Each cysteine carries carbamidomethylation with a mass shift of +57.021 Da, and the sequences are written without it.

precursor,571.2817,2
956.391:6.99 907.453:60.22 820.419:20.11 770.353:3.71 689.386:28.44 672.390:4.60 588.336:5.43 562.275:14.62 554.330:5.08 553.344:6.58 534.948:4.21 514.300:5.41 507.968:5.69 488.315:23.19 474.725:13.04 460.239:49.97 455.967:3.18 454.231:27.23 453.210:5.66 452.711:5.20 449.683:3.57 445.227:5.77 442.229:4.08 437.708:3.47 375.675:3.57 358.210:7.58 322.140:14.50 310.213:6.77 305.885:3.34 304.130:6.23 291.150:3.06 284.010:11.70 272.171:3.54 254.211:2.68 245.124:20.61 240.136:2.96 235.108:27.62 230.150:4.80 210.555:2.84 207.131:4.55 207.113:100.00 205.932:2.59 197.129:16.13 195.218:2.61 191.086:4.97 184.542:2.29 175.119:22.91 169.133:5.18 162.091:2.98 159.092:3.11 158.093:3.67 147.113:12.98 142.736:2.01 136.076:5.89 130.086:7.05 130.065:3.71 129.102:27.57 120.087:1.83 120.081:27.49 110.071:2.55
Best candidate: SFSMTKPSEK
Confidence in the match: firm
Mods: none
Elemental formula: C49H80N12O17S
Calculated monoisotopic mass: 1140.5485 Da
Mass error: +0.3 ppm
Matched intensity: 64%
Backbone bonds with an ion: 6 of 9
From protein: Nuclear pore complex protein Nup153 (NUP153, P49790)
Organism: Homo sapiens
Order taken from the database: S1-F2, P7-E9
Matched peaks:
207.113: a2
907.453: y8
460.239: y4
689.386: y6
235.108: b2
129.102: y1-H2O
120.081: immonium F
454.231: y8^2+
820.419: y7
562.275: p-H2O^2+
322.140: b3
147.113: y1
130.086: y1-NH3
304.130: b3-H2O
445.227: y8-H2O^2+
588.336: y5
230.150: int(TK)
442.229: y4-H2O

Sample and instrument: Taxonomy: Homo sapiens. Peptide fragmentation: HCD.